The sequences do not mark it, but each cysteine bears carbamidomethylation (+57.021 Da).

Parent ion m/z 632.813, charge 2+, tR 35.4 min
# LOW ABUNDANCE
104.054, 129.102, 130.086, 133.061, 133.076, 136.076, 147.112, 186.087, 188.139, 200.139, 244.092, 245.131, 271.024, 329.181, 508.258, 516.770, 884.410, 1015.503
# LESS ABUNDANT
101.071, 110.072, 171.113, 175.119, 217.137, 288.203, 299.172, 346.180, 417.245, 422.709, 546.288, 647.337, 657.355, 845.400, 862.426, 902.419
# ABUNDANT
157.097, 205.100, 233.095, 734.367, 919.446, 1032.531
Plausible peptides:
1. TMLGRCHHPR	90%
2. TMLGCRHHPR	5%
Modified residues: only the fixed ones
Molecular formula: C51H85N21O13S2
Backbone bonds with an ion: 5 of 9
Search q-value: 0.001
Order not shown by the fragments: T1-M2, R5-C6, H7-P9
Peak identities (top candidate): 175.119 = y1+, 546.288 = y4+, 862.426 = y6+, 919.446 = y7+, 1032.531 = y8+, 516.770 = y8++, 233.095 = b2+, 346.180 = b3+, 845.400 = y6-NH3+, 902.419 = y7-NH3+, 1015.503 = y8-NH3+, 508.258 = y8-NH3++, 205.100 = a2+, 171.113 = LG internal, 217.137 = ML-CO internal, 245.131 = ML internal, 104.054 = imm(M), 110.072 = imm(H)

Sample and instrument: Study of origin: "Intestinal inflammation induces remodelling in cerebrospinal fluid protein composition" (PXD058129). The sample under study is from Mus musculus. CSF (20 µL) enriched with PreOmics ENRICH-iST kit, trypsin digestion, desalting; EASY-nLC 1000 C18 column, 100 min gradient, Q Exactive data-dependent acquisition, label-free. Conditions of this sample: material: cerebrospinal fluid; extract: ENRICH-iST bead enrichment. The protease here was trypsin. Which instrument? Q Exactive.